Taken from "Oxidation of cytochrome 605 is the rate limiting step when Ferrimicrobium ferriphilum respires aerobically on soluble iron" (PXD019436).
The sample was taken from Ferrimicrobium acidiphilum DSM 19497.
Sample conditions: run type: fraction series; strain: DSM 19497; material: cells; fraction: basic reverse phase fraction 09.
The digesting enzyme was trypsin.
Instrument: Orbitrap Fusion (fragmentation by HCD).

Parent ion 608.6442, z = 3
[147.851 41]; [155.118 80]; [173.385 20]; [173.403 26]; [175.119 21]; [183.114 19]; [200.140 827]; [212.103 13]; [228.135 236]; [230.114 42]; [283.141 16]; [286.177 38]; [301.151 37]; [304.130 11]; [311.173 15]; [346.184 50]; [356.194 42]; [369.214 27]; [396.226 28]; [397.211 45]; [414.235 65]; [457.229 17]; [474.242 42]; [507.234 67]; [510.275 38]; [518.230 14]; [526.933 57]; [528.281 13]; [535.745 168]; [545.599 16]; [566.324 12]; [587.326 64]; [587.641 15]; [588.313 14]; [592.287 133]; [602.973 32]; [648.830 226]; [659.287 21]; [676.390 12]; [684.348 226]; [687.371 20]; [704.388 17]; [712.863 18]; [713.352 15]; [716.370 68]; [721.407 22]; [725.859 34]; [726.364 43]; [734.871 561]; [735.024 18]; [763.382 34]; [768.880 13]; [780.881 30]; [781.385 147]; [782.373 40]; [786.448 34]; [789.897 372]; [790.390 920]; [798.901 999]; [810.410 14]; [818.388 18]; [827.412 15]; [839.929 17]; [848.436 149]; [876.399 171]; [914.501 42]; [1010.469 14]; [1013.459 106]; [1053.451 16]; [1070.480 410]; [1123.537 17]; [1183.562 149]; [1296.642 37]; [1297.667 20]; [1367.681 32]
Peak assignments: 175.12 is y1+ | 346.18 is y3+ | 474.24 is y4+ | 587.33 is y5+ | 716.37 is y6+ | 876.40 is y7+ | 1013.46 is y8+ | 507.23 is y8++ | 1070.48 is y9+ | 535.75 is y9++ | 1183.56 is y10+ | 592.29 is y10++ | 1296.64 is y11+ | 648.83 is y11++ | 1367.68 is y12+ | 684.35 is y12++ | 734.87 is y13++ | 798.90 is y14++ | 848.44 is y15++ | 228.14 is b2+ | 356.19 is b3+ | 528.28 is b5+ | 1053.45 is y9-NH3+ | 725.86 is y13-H2O++ | 726.36 is y13-NH3++ | 789.90 is y14-H2O++ | 790.39 is y14-NH3++ | 839.93 is y15-NH3++ | 200.14 is a2+ | 602.97 is prec-NH3+++ | 212.10 is int. QT-H2O | 230.11 is int. QT | 283.14 is int. QTA-H2O | 286.18 is int. TAL | 301.15 is int. QTA | 414.24 is int. QTAL
Putative peptide: [Carbamidomethyl]-AVQTALIGHC[Carbamidomethyl]ELQGNR
Confidence in the match: likely
Measured neutral mass: 1822.911 Da